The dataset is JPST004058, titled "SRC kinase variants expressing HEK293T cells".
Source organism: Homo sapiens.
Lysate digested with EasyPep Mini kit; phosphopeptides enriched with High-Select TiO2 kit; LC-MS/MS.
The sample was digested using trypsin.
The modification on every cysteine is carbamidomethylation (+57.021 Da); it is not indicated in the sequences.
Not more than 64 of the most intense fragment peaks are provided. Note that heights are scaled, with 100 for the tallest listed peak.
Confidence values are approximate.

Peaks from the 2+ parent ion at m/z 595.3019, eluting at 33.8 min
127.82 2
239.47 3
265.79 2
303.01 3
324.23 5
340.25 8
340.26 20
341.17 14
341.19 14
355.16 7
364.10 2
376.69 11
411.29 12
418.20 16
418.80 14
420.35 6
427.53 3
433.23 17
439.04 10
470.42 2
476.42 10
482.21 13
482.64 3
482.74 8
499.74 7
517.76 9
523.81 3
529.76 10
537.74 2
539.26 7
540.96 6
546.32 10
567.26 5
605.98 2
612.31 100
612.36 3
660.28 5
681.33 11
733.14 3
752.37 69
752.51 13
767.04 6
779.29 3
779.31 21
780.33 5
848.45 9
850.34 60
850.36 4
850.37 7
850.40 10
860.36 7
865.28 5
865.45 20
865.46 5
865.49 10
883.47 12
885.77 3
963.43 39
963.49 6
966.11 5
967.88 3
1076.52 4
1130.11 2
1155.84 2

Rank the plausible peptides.
* LLLAS[Phospho]PPNER (confident)

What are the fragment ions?
y3 (418.20) | y5 (612.31) | y6 (779.31) | y7 (850.34) | y8 (963.43) | y8^2 (482.21) | y9 (1076.52) | b3 (340.26) | y6-H3PO4 (681.33) | y6-H3PO4^2 (341.17) | y7-H3PO4 (752.37) | y7-H3PO4^2 (376.69) | y8-H3PO4 (865.45) | y8-H3PO4^2 (433.23) | y9-H2O^2 (529.76) | precursor-H3PO4^2 (546.32)

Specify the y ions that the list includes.
y3, y5, y6, y7, y8 and y9.